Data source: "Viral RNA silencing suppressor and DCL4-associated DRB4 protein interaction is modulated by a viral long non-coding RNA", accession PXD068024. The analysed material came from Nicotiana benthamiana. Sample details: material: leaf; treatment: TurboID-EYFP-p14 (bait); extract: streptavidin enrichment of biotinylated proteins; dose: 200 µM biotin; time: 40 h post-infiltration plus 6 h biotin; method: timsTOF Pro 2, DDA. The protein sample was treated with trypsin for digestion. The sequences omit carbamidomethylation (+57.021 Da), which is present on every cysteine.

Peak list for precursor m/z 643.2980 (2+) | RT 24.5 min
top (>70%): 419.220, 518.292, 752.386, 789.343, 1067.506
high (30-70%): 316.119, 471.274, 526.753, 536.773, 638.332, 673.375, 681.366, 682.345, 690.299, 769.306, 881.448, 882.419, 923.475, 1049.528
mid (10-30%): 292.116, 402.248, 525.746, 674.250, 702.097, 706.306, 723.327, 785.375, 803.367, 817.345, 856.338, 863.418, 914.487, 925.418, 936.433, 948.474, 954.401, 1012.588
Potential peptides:
1) SMWEAYVSANK, very strong
Chemical formula: C57H84N14O18S; Monoisotopic mass: 1284.5809 Da; Precursor mass error: +0.4 ppm; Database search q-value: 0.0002; Observed mass: 1284.581 Da; Order taken from the database: S1-M2, A9-K11
Interpreted peaks: y4 419.220 | y5 518.292 | y9-17^2 525.746 | y6 681.366 | y7 752.386 | y8-18 863.418 | y8 881.448 | b8 954.401 | y9 1067.506